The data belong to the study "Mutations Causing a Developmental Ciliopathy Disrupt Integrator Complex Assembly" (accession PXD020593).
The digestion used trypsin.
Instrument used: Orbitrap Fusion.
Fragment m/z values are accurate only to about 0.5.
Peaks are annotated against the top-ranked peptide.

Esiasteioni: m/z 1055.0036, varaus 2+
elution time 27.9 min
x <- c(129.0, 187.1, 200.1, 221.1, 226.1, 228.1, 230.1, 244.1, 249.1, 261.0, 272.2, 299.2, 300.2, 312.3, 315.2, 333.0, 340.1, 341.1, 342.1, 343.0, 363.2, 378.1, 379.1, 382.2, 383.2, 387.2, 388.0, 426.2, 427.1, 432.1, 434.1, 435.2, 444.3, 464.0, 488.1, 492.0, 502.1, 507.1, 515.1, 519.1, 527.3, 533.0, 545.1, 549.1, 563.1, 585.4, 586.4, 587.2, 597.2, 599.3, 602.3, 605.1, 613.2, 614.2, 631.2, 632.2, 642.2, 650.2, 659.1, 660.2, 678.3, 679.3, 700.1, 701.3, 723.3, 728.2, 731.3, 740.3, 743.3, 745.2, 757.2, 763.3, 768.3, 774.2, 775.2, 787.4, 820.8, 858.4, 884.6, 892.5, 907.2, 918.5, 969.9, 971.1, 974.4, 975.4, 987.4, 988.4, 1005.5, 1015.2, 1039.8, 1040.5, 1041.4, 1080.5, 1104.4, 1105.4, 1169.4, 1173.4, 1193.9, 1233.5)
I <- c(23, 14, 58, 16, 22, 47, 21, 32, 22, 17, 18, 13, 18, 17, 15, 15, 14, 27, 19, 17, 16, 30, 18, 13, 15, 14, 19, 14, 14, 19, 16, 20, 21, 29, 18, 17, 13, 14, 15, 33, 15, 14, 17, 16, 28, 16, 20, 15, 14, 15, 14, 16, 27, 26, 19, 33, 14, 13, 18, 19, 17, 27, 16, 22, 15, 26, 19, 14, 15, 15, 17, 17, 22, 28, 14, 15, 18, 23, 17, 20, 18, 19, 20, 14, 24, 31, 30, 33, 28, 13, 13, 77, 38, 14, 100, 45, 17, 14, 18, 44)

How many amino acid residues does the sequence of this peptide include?
18 residues.

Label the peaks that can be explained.
272.2 [y2], 432.1 [y3], 519.1 [y4], 731.3 [y6], 1104.4 [y9], 1233.5 [y10], 249.1 [b2], 434.1 [b4], 563.1 [b5], 650.2 [b6], 763.3 [b7], 1005.5 [b9], 502.1 [y4-NH3], 545.1 [b5-H2O], 745.2 [b7-H2O], 858.4 [b8-H2O], 987.4 [b9-H2O], 988.4 [b9-NH3], 221.1 [a2], 632.2 [y5 or b6-H2O], 1105.4 [y9 iso1]

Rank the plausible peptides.
  TFANESLLEPM[Oxidation]EVLSC[Carbamidomethyl]PR (almost certain, 99%)